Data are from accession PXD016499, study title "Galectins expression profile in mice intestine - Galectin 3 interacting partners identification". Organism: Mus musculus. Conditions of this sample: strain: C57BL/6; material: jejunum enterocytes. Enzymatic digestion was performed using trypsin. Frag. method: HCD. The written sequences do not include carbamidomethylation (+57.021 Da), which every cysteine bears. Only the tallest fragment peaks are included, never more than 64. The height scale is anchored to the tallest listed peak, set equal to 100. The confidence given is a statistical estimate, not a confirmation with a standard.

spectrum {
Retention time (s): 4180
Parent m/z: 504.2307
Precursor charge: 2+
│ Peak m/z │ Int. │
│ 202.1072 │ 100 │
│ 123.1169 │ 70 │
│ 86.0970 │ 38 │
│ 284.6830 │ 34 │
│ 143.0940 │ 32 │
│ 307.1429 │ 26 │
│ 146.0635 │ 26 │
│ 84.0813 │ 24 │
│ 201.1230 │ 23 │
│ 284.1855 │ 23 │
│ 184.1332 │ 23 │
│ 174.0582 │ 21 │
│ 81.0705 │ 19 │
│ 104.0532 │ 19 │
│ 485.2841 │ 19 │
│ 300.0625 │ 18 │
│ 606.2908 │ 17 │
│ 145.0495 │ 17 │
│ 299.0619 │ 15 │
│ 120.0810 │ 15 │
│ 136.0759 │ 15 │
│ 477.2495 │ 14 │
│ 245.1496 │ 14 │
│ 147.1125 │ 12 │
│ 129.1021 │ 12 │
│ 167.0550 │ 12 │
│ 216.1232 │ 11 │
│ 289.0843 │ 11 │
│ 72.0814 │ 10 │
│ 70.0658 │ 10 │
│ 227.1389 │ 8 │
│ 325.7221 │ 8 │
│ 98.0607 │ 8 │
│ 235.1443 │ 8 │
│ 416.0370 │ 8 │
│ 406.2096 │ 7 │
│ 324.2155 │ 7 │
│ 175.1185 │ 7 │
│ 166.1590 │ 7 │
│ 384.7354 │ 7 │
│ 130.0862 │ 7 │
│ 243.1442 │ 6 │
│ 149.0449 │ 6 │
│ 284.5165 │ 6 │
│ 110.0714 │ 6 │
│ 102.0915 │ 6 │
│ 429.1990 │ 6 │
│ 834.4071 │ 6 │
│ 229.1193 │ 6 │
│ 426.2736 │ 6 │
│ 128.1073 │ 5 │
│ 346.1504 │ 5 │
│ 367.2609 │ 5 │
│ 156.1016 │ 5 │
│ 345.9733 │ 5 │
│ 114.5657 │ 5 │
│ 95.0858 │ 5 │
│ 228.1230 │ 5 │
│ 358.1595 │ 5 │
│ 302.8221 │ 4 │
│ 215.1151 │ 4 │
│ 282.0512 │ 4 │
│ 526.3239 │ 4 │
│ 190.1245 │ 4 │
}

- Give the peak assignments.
  - 147.1125: y1 +K
- 307.1429: y2 +C
- 406.2096: y3 +V
- 477.2495: y4 +A
- 606.2908: y5 +E
- 834.4071: y7 +DL
- 174.0582: b1 +[Acetyl]-M
- 289.0843: b2 +D
- 129.1021: y1-H2O
- 130.0862: y1-NH3
- 146.0635: a1
- 358.1595: internal DLE
- 429.1990: internal DLEA
- 72.0814: imm. V
- 84.0813: imm. K-NH3
- 86.0970: imm. L/I
- 104.0532: imm. M

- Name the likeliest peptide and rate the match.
  [Acetyl]-MDLEAVCK
Assignment confidence: 99%

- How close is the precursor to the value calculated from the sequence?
  Calc. m/z 504.2305, error +0.5 ppm.

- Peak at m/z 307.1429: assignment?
  m/z 307.1429 represents y2, namely the last 2 residues (CK), charge 1+.

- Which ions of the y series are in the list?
  y1, y2, y3, y4, y5 and y7.